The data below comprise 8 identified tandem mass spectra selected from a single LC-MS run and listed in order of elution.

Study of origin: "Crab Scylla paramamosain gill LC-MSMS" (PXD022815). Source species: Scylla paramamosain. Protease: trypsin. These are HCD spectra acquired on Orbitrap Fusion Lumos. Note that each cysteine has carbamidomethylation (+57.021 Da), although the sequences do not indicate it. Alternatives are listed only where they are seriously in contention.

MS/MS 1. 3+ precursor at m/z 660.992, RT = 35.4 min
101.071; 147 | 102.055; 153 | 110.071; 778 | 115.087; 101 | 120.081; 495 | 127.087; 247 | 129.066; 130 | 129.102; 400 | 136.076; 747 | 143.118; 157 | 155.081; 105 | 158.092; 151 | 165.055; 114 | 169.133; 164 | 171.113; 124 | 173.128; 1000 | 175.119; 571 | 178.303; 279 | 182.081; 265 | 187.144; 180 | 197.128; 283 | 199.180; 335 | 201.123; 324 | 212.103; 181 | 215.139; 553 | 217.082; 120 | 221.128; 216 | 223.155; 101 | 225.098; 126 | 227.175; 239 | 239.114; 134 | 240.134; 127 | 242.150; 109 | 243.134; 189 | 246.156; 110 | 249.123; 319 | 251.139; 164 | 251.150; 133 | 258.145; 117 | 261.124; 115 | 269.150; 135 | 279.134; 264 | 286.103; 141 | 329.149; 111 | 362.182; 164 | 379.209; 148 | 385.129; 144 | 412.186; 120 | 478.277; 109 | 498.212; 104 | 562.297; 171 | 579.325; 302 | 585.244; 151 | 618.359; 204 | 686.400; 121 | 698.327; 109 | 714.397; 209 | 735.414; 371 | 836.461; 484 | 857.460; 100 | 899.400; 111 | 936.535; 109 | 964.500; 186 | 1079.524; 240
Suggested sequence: TVCSHISNM(ox)VTGVTVGFR
P(correct): 99%
Mods: oxidation on M9
Calculated mass: 1979.9557 Da
Share of listed intensity explained: 41%
Cleavages seen: 10 of 17
Assignments: 110.071 = imm H | 120.081 = imm F | 158.092 = y1-17 | 173.128 = a2 | 175.119 = y1 | 201.123 = b2 | 240.134 = VTG-18 internal | 258.145 = VTG internal | 362.182 = y3-17 | 379.209 = y3 | 385.129 = CSH internal | 478.277 = y4 | 498.212 = CSHI internal | 562.297 = y5-17 | 579.325 = y5 | 585.244 = b5 | 698.327 = b6 | 735.414 = y7 | 836.461 = y8 | 899.400 = b8

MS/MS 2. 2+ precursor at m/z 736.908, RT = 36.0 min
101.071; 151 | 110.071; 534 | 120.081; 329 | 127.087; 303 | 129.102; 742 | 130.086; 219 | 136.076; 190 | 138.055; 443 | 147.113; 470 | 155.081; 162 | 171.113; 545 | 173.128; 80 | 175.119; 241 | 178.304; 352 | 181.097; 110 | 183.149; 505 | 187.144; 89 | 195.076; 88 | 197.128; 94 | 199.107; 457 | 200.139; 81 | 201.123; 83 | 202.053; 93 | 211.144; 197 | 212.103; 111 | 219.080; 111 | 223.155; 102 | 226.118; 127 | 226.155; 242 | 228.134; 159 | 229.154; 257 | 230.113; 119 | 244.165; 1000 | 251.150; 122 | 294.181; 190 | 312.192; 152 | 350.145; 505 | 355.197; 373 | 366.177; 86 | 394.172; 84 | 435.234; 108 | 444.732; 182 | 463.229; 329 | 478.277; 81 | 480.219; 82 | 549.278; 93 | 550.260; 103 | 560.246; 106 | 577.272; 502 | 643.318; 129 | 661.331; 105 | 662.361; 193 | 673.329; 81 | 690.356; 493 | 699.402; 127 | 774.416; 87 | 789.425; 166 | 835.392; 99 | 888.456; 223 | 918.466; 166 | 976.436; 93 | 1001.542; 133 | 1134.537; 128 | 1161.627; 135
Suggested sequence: TPLPDHINIVEPK
P(correct): 99%
Mods: none
Calculated mass: 1471.8035 Da
Share of listed intensity explained: 58%
Cleavages seen: 8 of 12
Species: Scylla paramamosain
Assignments: 110.071 = imm H | 129.102 = y1-18 | 130.086 = y1-17 | 147.113 = y1 | 171.113 = a2 | 181.097 = b2-18 | 199.107 = b2 | 226.155 = y2-18 | 244.165 = y2 | 294.181 = b3-18 | 312.192 = b3 | 350.145 = PDH internal | 355.197 = y3-18 | 366.177 = DHI internal | 444.732 = b8^2 | 463.229 = LPDH internal | 478.277 = HINI internal | 480.219 = DHIN internal | 577.272 = PDHIN internal | 643.318 = b6-18 | 661.331 = b6 | 690.356 = PDHINI internal | 699.402 = y6 | 774.416 = b7 | 888.456 = b8 | 1001.542 = b9 | 1161.627 = y10

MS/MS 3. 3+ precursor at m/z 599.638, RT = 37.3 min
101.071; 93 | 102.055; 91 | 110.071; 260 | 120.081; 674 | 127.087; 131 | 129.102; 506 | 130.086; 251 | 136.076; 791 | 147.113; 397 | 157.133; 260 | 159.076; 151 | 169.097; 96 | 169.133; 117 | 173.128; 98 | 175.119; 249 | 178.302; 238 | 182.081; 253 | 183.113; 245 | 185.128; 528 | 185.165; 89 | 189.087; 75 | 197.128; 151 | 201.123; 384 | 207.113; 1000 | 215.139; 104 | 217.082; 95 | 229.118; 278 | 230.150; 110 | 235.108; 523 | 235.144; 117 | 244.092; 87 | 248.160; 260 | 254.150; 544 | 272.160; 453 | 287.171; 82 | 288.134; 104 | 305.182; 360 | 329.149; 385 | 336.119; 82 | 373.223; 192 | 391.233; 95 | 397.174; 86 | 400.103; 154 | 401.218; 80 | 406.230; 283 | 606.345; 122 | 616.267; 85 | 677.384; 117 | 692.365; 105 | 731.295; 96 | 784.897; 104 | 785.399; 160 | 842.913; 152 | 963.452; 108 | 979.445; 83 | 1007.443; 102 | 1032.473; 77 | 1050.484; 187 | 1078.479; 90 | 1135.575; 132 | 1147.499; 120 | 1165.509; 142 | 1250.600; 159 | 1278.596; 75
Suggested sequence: IDSEENRYLASLTGTK
P(correct): 99%
Mods: none
Calculated mass: 1795.8952 Da
Share of listed intensity explained: 41%
Cleavages seen: 9 of 15
Species: Scylla paramamosain
Assignments: 102.055 = imm E | 129.102 = y1-18 | 130.086 = y1-17 | 136.076 = imm Y | 147.113 = y1 | 201.123 = a2 | 229.118 = b2 | 230.150 = y2-18 | 248.160 = y2 | 254.150 = LAS-18 internal | 272.160 = LAS internal | 287.171 = y3-18 | 305.182 = y3 | 406.230 = y4 | 606.345 = y6 | 677.384 = y7 | 784.897 = y14^2 | 785.399 = y14^2 13C | 979.445 = a8 | 1007.443 = b8 | 1250.600 = a11 | 1278.596 = b11

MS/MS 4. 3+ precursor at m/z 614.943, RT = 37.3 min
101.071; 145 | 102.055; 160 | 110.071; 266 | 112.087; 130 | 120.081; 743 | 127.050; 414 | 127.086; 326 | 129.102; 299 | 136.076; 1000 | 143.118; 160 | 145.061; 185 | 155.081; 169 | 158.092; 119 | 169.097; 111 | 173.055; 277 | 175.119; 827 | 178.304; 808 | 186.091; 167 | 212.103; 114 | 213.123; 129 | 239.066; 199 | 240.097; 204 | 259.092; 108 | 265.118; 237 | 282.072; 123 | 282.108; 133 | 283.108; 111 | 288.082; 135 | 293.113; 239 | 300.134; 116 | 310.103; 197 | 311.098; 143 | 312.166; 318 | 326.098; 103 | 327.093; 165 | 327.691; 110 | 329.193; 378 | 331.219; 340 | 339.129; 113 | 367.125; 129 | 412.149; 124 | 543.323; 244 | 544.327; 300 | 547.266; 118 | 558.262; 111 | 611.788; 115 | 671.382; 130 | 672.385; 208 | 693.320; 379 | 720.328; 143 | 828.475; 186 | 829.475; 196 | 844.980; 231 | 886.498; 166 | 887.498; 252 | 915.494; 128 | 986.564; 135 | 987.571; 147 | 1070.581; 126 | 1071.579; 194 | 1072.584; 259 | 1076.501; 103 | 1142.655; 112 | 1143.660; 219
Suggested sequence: GDDGIYEEEFIEDRR
P(correct): 99%
Mods: none
Calculated mass: 1841.8068 Da
Share of listed intensity explained: 34%
Cleavages seen: 7 of 14
Species: Scylla paramamosain
Assignments: 102.055 = imm E | 112.087 = imm R-17 | 120.081 = imm F | 136.076 = imm Y | 145.061 = a2 | 158.092 = y1-17 | 173.055 = b2 | 175.119 = y1 | 288.082 = b3 | 327.093 = b4-18 | 331.219 = y2 | 547.266 = y8^2 | 558.262 = y4-17 | 611.788 = y9^2 | 693.320 = y10^2 | 1076.501 = y8-17

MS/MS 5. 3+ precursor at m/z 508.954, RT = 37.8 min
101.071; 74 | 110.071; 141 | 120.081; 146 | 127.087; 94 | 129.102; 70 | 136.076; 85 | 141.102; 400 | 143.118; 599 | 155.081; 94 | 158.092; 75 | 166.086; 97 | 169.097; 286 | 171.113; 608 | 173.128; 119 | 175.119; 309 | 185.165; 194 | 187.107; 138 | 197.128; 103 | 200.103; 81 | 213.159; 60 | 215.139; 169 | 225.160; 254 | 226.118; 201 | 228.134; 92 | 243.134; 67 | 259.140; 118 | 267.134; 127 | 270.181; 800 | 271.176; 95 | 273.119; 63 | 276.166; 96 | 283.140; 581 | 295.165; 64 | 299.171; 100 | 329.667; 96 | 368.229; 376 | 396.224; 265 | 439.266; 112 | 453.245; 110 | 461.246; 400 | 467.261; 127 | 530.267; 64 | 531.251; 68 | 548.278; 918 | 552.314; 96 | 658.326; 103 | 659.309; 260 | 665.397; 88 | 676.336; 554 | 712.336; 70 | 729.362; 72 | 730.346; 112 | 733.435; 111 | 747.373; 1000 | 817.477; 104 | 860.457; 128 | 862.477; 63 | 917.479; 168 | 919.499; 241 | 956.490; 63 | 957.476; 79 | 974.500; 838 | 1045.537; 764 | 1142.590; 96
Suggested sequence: GLVIPAGGIAQSGQTR
P(correct): 99%
Mods: none
Calculated mass: 1523.8420 Da
Share of listed intensity explained: 78%
Cleavages seen: 13 of 15
Species: Scylla paramamosain
Assignments: 101.071 = imm Q | 141.102 = PA-28 internal | 143.118 = a2 | 158.092 = y1-17 | 169.097 = PA internal | 171.113 = b2 | 175.119 = y1 | 185.165 = LV-28 internal | 200.103 = AQ internal | 213.159 = LV internal | 226.118 = PAG internal | 228.134 = GGI internal | 259.140 = y2-17 | 270.181 = b3 | 273.119 = QSG internal | 276.166 = y2 | 283.140 = PAGG internal | 299.171 = AGGI internal | 329.667 = y6-18^2 | 396.224 = PAGGI internal | 461.246 = y4 | 467.261 = PAGGIA internal | 530.267 = y5-18 | 531.251 = y5-17 | 548.278 = y5 | 658.326 = y6-18 | 659.309 = y6-17 | 665.397 = b8 | 676.336 = y6 | 729.362 = y7-18 | 730.346 = y7-17 | 747.373 = y7 | 860.457 = y8 | 917.479 = y9 | 956.490 = y10-18 | 957.476 = y10-17 | 974.500 = y10 | 1045.537 = y11 | 1142.590 = y12

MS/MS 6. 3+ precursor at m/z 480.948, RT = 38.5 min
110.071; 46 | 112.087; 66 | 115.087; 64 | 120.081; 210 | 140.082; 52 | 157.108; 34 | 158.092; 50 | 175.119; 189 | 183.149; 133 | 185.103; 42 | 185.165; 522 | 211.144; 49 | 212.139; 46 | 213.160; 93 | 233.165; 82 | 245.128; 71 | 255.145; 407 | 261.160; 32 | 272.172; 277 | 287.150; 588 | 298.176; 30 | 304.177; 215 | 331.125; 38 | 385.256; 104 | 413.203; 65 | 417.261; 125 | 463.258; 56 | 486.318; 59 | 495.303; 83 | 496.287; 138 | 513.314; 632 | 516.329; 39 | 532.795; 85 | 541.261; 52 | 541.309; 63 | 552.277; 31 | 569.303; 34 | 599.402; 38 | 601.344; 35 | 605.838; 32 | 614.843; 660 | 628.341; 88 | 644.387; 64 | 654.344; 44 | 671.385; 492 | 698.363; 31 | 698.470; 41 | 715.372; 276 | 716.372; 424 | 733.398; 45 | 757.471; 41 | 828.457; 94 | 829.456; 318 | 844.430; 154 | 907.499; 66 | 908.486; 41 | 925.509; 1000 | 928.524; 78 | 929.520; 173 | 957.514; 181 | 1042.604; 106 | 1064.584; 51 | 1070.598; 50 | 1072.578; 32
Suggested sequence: VLFRPISDQLPR
P(correct): 99%
Mods: none
Calculated mass: 1439.8249 Da
Share of listed intensity explained: 71%
Cleavages seen: 11 of 11
Assignments: 112.087 = imm R-17 | 120.081 = imm F | 157.108 = y1-18 | 158.092 = y1-17 | 175.119 = y1 | 183.149 = PI-28 internal | 185.165 = a2 | 211.144 = PI internal | 213.160 = b2 | 233.165 = LF-28 internal | 255.145 = y2-17 | 261.160 = LF internal | 272.172 = y2 | 298.176 = PIS internal | 304.177 = FR internal | 331.125 = SDQ internal | 385.256 = y3 | 413.203 = PISD internal | 417.261 = LFR internal | 463.258 = y8^2 | 495.303 = y4-18 | 496.287 = y4-17 | 513.314 = y4 | 516.329 = b4 | 532.795 = y9-17^2 | 541.261 = PISDQ internal | 541.309 = y9^2 | 605.838 = y10-18^2 | 614.843 = y10^2 | 628.341 = y5 | 654.344 = PISDQL internal | 671.385 = y11^2 | 715.372 = y6 | 828.457 = y7 | 907.499 = y8-18 | 908.486 = y8-17 | 925.509 = y8 | 928.524 = b8 | 1064.584 = y9-17

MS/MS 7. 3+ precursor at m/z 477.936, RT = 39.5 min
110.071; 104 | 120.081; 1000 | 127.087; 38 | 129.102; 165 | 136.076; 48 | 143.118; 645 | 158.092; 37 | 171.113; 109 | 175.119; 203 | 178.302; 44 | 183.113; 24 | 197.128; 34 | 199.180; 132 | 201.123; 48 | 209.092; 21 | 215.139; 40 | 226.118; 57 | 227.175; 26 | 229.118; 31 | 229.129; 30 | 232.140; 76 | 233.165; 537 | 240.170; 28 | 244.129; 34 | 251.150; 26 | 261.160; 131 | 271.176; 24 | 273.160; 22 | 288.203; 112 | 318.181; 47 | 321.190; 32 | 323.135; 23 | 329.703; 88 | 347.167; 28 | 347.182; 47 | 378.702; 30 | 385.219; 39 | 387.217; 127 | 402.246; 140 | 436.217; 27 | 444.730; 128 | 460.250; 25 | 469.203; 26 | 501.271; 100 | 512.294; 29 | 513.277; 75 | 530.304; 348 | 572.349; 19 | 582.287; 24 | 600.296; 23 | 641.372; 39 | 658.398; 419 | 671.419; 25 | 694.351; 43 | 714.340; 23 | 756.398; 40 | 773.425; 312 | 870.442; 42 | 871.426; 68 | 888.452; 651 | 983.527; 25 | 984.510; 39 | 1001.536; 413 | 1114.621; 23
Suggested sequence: GLFIIDDKQNLR
P(correct): 99%
Mods: none
Calculated mass: 1430.7882 Da
Share of listed intensity explained: 85%
Cleavages seen: 10 of 11
Species: Scylla paramamosain
Assignments: 120.081 = imm F | 143.118 = a2 | 158.092 = y1-17 | 171.113 = b2 | 175.119 = y1 | 199.180 = II-28 internal | 201.123 = ID-28 internal | 227.175 = II internal | 229.118 = ID internal | 233.165 = LF-28 internal | 244.129 = DK internal | 261.160 = LF internal | 271.176 = y2-17 | 288.203 = y2 | 318.181 = b3 | 321.190 = y5-17^2 | 329.703 = y5^2 | 378.702 = y6-17^2 | 385.219 = y3-17 | 387.217 = y6^2 | 402.246 = y3 | 436.217 = y7-17^2 | 444.730 = y7^2 | 501.271 = y8^2 | 512.294 = y4-18 | 513.277 = y4-17 | 530.304 = y4 | 658.398 = y5 | 756.398 = b7-18 | 773.425 = y6 | 870.442 = y7-18 | 871.426 = y7-17 | 888.452 = y7 | 983.527 = y8-18 | 984.510 = y8-17 | 1001.536 = y8 | 1114.621 = y9

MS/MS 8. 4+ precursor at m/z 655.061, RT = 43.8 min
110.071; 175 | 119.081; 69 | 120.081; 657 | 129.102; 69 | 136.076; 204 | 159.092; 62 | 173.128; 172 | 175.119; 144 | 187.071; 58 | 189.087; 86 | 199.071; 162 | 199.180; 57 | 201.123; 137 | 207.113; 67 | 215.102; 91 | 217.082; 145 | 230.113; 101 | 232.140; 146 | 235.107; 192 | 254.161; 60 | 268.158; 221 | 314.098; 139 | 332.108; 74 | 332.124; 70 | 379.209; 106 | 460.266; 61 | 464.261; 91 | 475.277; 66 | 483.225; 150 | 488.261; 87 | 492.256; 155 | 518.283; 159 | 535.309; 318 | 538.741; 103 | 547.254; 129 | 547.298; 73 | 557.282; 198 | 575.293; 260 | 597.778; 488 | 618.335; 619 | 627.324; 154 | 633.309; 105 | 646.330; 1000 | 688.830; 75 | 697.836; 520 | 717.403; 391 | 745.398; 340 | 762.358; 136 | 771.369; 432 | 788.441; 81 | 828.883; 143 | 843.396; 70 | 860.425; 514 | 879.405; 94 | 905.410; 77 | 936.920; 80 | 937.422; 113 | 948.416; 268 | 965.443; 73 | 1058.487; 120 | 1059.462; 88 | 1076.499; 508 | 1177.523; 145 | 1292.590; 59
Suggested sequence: RPSFSAVDTDFSLTQGEEDFRGR
P(correct): 99%
Mods: none
Calculated mass: 2616.2205 Da
Share of listed intensity explained: 87%
Cleavages seen: 15 of 22
Species: Scylla paramamosain
Assignments: 120.081 = imm F | 173.128 = SL-28 internal | 175.119 = y1 | 187.071 = GE internal | 189.087 = DT-28 internal | 199.071 = DT-18 internal | 201.123 = SL internal | 207.113 = SF-28 internal | 215.102 = VD internal | 217.082 = DT internal | 230.113 = TQ internal | 232.140 = y2 | 235.107 = SF internal | 254.161 = b2 | 268.158 = y4^2 | 314.098 = DTD-18 internal | 332.108 = DTD internal | 460.266 = a4 | 483.225 = y8^2 | 488.261 = b4 | 518.283 = y4-17 | 535.309 = y4 | 538.741 = y9-17^2 | 547.254 = y9^2 | 547.298 = a5 | 557.282 = b5-18 | 575.293 = b5 | 597.778 = y10^2 | 618.335 = a6 | 633.309 = y5-17 | 646.330 = b6 | 688.830 = y12-18^2 | 697.836 = y12^2 | 717.403 = a7 | 745.398 = b7 | 762.358 = y6-17 | 771.369 = y13^2 | 828.883 = y14^2 | 843.396 = b8-17 | 860.425 = b8 | 879.405 = y15^2 | 936.920 = y16^2 | 937.422 = y16^2 13C | 948.416 = y8-17 | 965.443 = y8 | 1058.487 = b10-18 | 1076.499 = b10 | 1177.523 = y10-17 | 1292.590 = b12-18